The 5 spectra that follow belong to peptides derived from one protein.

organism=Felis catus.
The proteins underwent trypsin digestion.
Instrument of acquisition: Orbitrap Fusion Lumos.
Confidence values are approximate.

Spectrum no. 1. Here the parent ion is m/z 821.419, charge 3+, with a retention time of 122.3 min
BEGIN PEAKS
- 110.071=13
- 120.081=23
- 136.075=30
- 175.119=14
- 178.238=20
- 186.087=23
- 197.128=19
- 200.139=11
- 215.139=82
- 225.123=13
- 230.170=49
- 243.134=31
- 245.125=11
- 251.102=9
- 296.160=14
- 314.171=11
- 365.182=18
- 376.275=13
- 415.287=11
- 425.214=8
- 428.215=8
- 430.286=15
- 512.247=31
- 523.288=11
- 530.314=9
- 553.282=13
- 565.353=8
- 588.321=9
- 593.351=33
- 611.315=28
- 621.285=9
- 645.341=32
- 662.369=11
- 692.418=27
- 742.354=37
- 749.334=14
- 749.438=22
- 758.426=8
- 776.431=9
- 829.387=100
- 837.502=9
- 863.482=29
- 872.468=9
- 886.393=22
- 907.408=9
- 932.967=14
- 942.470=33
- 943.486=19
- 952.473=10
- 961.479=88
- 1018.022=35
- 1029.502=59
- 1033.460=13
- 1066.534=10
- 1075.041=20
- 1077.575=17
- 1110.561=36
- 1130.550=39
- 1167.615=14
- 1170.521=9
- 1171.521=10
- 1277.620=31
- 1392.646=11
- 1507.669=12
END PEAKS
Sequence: ELANLGK(+229.16)DDFTSLSMVSYSR
Match probability: 99%
Fragment annotation:
120.081	immonium F
136.075	immonium Y
175.119	y1
186.087	int. AN
215.139	a2
225.123	b2-H2O
230.170	cleaved tag
243.134	b2
245.125	y2-NH3
251.102	int. SY
296.160	b3-H2O
314.171	b3
415.287	int. GK(+229.16)
425.214	y3
428.215	b4
512.247	y4
523.288	b5-H2O
530.314	int. GK(+229.16)D
588.321	int. K(+229.16)DD
611.315	y5
645.341	int. GK(+229.16)DD
742.354	y6
829.387	y7
932.967	y14 2+
942.470	y8
952.473	y15-H2O 2+
961.479	y15 2+
1018.022	y16 2+
1029.502	y9
1066.534	y17-NH3 2+
1075.041	y17 2+
1110.561	y18 2+
1130.550	y10
1167.615	b9-H2O
1277.620	y11
1392.646	y12
1507.669	y13

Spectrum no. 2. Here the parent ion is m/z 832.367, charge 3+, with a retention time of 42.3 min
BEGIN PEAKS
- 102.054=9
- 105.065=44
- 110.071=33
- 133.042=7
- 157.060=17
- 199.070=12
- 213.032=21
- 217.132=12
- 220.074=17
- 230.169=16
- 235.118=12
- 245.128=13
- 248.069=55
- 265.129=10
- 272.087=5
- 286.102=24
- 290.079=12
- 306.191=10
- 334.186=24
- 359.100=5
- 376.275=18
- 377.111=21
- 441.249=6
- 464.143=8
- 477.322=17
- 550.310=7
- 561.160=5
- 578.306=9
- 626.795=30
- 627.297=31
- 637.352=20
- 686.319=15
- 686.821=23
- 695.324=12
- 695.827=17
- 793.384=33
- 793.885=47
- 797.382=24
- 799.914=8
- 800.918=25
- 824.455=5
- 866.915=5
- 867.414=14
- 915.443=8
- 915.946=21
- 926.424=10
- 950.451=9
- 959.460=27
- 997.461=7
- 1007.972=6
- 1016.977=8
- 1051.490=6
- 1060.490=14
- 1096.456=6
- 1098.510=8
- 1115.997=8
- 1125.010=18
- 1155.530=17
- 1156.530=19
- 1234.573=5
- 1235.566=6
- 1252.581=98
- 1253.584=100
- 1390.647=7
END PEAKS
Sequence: SC(+57.02)ESDSPFPVHPGTAEC(+57.02)C(+57.02)TK(+229.16)
Match probability: 99%
Fragment annotation:
102.054	immonium E
110.071	immonium H
133.042	immonium C(cam)
217.132	int. PF-CO
220.074	a2
230.169	cleaved tag
235.118	int. HP
245.128	int. PF
248.069	b2
290.079	int. C(+57.02)E
334.186	int. PVH
359.100	b3-H2O
376.275	y1
377.111	b3
441.249	int. PFPV
464.143	b4
477.322	y2
561.160	b5-H2O
578.306	int. PFPVH
626.795	y9 2+
627.297	y9 2+ 13C
637.352	y3
686.319	y10-H2O 2+
686.821	y10-H2O 2+ 13C
695.324	y10 2+
695.827	y10 2+ 13C
793.384	y12 2+
793.885	y12 2+ 13C
797.382	y4
866.915	y13 2+
915.443	y14 2+
926.424	y5
950.451	y15-NH3 2+
997.461	y6
1098.510	y7
1115.997	y18-NH3 2+
1155.530	y8
1156.530	y8 13C
1234.573	y9-H2O
1235.566	y9-NH3
1252.581	y9
1253.584	y9 13C

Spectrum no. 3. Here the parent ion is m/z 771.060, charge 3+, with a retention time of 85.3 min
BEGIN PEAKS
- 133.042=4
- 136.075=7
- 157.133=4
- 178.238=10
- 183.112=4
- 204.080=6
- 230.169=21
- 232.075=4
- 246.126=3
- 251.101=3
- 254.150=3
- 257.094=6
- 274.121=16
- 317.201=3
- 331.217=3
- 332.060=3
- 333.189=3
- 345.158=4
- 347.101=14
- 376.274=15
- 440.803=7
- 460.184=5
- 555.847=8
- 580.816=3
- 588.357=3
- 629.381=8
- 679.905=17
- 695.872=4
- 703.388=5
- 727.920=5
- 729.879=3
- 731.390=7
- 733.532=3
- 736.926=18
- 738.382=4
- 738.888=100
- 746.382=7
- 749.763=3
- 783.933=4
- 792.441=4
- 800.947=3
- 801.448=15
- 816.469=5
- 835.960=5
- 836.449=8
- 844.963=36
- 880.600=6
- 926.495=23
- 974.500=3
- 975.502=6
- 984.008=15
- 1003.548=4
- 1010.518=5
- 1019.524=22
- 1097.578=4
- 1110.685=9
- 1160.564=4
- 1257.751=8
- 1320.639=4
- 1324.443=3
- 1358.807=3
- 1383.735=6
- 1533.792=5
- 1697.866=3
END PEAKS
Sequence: LC(+57.02)ADYSENTFTEFK(+229.16)K(+229.16)
Match probability: 99%
Fragment annotation:
133.042	immonium C(cam)
136.075	immonium Y
204.080	int. C(+57.02)A-CO
230.169	cleaved tag
232.075	int. C(+57.02)A
246.126	a2
251.101	int. YS
274.121	b2
345.158	b3
347.101	int. C(+57.02)AD
376.274	y1
440.803	y3 2+
460.184	b4
555.847	y5 2+
629.381	y6 2+
679.905	y7 2+
727.920	y8-H2O 2+
733.532	y2
736.926	y8 2+
792.441	y9-H2O 2+
801.448	y9 2+
835.960	y10-H2O 2+
836.449	y10-NH3 2+
844.963	y10 2+
880.600	y3
926.495	y11 2+
975.502	y12-NH3 2+
984.008	y12 2+
1010.518	y13-H2O 2+
1019.524	y13 2+
1110.685	y5
1257.751	y6
1358.807	y7

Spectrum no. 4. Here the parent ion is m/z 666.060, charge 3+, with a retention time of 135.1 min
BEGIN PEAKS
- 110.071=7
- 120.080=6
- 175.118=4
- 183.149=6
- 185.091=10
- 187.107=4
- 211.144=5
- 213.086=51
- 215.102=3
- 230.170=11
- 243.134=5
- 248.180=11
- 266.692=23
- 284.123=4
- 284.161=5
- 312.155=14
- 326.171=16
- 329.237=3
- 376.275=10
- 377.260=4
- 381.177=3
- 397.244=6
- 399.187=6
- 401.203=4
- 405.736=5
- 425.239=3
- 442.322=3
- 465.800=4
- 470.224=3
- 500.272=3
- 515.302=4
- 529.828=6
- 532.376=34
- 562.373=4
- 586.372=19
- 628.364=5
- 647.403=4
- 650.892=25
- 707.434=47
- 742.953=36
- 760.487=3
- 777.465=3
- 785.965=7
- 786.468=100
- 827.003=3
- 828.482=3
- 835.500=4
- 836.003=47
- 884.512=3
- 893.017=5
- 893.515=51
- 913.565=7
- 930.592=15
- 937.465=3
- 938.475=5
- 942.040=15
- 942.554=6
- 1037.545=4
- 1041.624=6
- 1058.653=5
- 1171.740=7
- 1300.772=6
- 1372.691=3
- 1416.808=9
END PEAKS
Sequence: LPDVSALELQGLIDK(+229.16)R
Match probability: 99%
Fragment annotation:
175.118	y1
183.149	a2
185.091	int. PD-CO
187.107	int. VS
211.144	b2
213.086	int. PD
215.102	int. DV
230.170	cleaved tag
243.134	int. LE
266.692	y2 2+
312.155	int. PDV
326.171	b3
397.244	a4
399.187	int. PDVS
401.203	int. SALE
425.239	b4
465.800	y6 2+
470.224	int. PDVSA
529.828	y7 2+
532.376	y2
586.372	y8 2+
628.364	y15 3+
647.403	y3
650.892	y9 2+
707.434	y10 2+
742.953	y11 2+
760.487	y4
777.465	y12-H2O 2+
786.468	y12 2+
827.003	y13-H2O 2+
836.003	y13 2+
884.512	y14-H2O 2+
893.515	y14 2+
913.565	y6-NH3
930.592	y6
942.040	y15 2+
1041.624	y7-NH3
1058.653	y7
1171.740	y8
1300.772	y9

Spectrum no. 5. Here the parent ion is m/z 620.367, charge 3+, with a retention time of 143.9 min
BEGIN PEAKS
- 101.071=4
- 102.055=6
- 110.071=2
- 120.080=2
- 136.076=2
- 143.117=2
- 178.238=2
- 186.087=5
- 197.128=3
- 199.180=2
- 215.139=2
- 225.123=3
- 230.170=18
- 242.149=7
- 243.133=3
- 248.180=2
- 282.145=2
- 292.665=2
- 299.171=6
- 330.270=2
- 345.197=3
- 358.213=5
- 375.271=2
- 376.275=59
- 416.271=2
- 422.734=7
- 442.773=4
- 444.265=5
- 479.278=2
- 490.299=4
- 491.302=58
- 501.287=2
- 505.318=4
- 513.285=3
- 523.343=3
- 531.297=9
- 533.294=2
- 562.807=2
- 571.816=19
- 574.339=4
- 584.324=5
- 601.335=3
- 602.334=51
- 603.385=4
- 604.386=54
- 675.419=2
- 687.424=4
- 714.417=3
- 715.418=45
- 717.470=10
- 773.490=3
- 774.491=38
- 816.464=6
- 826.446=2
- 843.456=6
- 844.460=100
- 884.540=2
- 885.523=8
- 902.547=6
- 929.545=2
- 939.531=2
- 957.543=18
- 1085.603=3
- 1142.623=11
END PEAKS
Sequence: (+229.16)-DVSALELQGLIDK(+229.16)
Match probability: 99%
Fragment annotation:
101.071	immonium Q
102.055	immonium E
186.087	int. QG
215.139	int. LE-CO
225.123	int. LE-H2O
230.170	cleaved tag
242.149	int. LQ
243.133	int. LE
299.171	int. LQG
345.197	b1
376.275	y1
416.271	a2
442.773	y6-H2O 2+
444.265	b2
491.302	y2
513.285	b3-H2O
531.297	b3
574.339	a4
584.324	b4-H2O
602.334	b4
604.386	y3
687.424	a5
715.418	b5
717.470	y4
774.491	y5
816.464	a6
826.446	b6-H2O
844.460	b6
884.540	y6-H2O
885.523	y6-NH3
902.547	y6
929.545	a7
939.531	b7-H2O
957.543	b7
1085.603	b8
1142.623	b9

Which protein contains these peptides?
Vitamin D-binding protein (GC, A0ABI7XRM3).

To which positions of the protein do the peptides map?
ELANLGKDDFTSLSMVSYSR (31-50), SCESDSPFPVHPGTAECCTK (95-114), LCADYSENTFTEFKK (406-420), LPDVSALELQGLIDKR (430-445), DVSALELQGLIDK (432-444).

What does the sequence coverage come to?
71 of 474 residues covered (15%).